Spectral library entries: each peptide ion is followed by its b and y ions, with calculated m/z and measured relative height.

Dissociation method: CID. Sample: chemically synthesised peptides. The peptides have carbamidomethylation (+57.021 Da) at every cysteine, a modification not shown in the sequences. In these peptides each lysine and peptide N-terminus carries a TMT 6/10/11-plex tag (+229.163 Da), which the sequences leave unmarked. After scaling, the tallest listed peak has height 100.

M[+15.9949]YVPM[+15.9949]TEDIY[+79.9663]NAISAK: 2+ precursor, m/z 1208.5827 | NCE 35
#1 1882.82=8 b13
#2 1876.90=6 y14
#3 1777.83=79 y13
#4 1769.74=4 b12
#5 1698.70=4 b11
#6 1680.78=18 y12
#7 1584.66=2 b10
#8 1533.74=9 y11
#9 1432.69=2 y10
#10 1341.63=7 b9
#11 1303.65=22 y9
#12 1228.54=13 b8
#13 1188.62=32 y8
#14 1113.52=14 b7
#15 1075.54=13 y7
#16 1020.48=1 y15²⁺
#17 984.47=4 b6
#18 889.42=7 y13²⁺
#19 883.43=6 b5
#20 840.89=3 y12²⁺
#21 832.51=7 y6
#22 736.39=2 b4
#23 718.47=8 y5
#24 647.43=10 y4
#25 639.34=100 b3
#26 540.27=27 b2
#27 534.34=34 y3
#28 447.31=9 y2
#29 377.21=12 b1
#30 376.28=12 y1

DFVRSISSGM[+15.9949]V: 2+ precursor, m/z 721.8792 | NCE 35
#1 1325.67=1 b10
#2 1178.64=11 b9
#3 1121.62=5 b8
#4 1098.56=36 y10
#5 1034.58=47 b7
#6 951.49=7 y9
#7 947.55=14 b6
#8 852.42=9 y8
#9 834.47=8 b5
#10 747.44=12 b4
#11 696.32=5 y7
#12 663.34=100 b10²⁺
#13 609.29=4 y6
#14 591.33=16 b3
#15 589.82=37 b9²⁺
#16 561.31=13 b8²⁺
#17 517.80=13 b7²⁺
#18 496.21=5 y5
#19 492.27=13 b2
#20 474.28=9 b6²⁺
#21 417.74=5 b5²⁺
#22 409.18=4 y4
#23 345.20=43 b1
#24 322.14=3 y3
#25 265.12=3 y2

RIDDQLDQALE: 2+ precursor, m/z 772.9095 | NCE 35
#1 1284.67=6 b9
#2 1213.64=1 b8
#3 1085.58=20 b7
#4 970.55=6 b6
#5 931.44=3 y8
#6 857.47=7 b5
#7 816.41=6 y7
#8 729.41=56 b4
#9 699.38=77 b10²⁺
#10 688.35=6 y6
#11 642.84=100 b9²⁺
#12 614.38=31 b3
#13 607.32=42 b8²⁺
#14 575.27=2 y5
#15 543.29=92 b7²⁺
#16 499.36=3 b2
#17 485.78=5 b6²⁺
#18 460.24=5 y4
#19 429.24=4 b5²⁺
#20 386.27=2 b1
#21 261.14=2 y2

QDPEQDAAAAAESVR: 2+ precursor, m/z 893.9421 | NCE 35
#1 1612.77=2 b14
#2 1513.70=1 b13
#3 1429.66=7 y14
#4 1426.66=5 b12
#5 1314.63=100 y13
#6 1297.62=3 b11
#7 1226.59=4 b10
#8 1217.58=2 y12
#9 1155.55=5 b9
#10 1088.53=6 y11
#11 1084.51=4 b8
#12 1013.47=3 b7
#13 960.47=3 y10
#14 942.44=24 b6
#15 845.45=35 y9
#16 827.41=3 b5
#17 774.41=3 y8
#18 703.37=3 y7
#19 699.35=5 b4
#20 632.34=3 y6
#21 561.30=2 y5
#22 490.26=1 y4
#23 473.26=62 b2
#24 361.22=4 y3
#25 358.23=7 b1

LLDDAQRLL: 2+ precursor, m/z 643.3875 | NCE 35
#1 943.52=19 y8
#2 885.49=9 b6
#3 830.44=10 y7
#4 757.43=12 b5
#5 715.41=63 y6
#6 686.39=96 b4
#7 600.38=100 y5
#8 577.84=19 b8²⁺
#9 571.37=64 b3
#10 529.35=4 y4
#11 521.30=43 b7²⁺
#12 456.34=12 b2
#13 401.29=3 y3
#14 343.25=13 b1